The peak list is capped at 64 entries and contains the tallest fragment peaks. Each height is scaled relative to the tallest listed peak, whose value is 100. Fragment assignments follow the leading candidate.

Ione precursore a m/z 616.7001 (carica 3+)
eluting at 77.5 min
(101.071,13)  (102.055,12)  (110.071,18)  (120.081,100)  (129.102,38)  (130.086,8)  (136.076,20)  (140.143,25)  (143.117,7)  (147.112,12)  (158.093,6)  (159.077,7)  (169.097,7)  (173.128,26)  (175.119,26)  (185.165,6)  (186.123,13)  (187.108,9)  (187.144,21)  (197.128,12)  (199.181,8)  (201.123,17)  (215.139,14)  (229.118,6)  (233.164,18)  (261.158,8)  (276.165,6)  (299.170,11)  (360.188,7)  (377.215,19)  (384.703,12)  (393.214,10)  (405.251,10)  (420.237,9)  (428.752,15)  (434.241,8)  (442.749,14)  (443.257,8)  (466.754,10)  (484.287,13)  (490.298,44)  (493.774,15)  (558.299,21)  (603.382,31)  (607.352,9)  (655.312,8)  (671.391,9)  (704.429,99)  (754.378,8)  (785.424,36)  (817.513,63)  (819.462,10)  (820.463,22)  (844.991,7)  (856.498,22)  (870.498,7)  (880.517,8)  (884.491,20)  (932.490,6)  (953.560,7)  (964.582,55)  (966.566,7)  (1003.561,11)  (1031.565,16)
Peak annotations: 120.081 = imm(F); 158.093 = y1-NH3; 159.077 = internal GT; 175.119 = y1; 186.123 = internal KG; 187.144 = internal IT-CO; 197.128 = internal IT-H2O; 201.123 = internal DL-CO; 215.139 = internal IT; 229.118 = internal DL; 233.164 = internal FI-CO; 261.158 = internal FI; 276.165 = y2; 360.188 = y3-NH3; 377.215 = y3; 384.703 = b7-NH3(2+); 393.214 = b7(2+); 434.241 = b8-NH3(2+); 442.749 = b8(2+); 490.298 = y4; 558.299 = b5; 603.382 = y5; 704.429 = y6; 785.424 = b7; 817.513 = y7; 856.498 = a8; 884.491 = b8; 964.582 = y8; 1003.561 = a9; 1031.565 = b9
Match: RKGTDLNVFITILTTR (probable)
Mods: none | Chemical formula: C82H142N24O24 | Theoretical neutral mass: 1847.0629 Da | Intensity explained: 65% | Observed mass: 1847.078 Da

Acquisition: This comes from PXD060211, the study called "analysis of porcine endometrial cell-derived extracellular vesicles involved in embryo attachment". The origin of the sample is Sus scrofa domesticus. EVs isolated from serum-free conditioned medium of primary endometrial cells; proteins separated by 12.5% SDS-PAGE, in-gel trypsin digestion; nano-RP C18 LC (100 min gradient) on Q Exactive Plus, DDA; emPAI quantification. Sample details: strain: primary endometrial cells; material: extracellular vesicles from cell culture medium; medium: DMEM without fetal bovine serum. Digested with trypsin.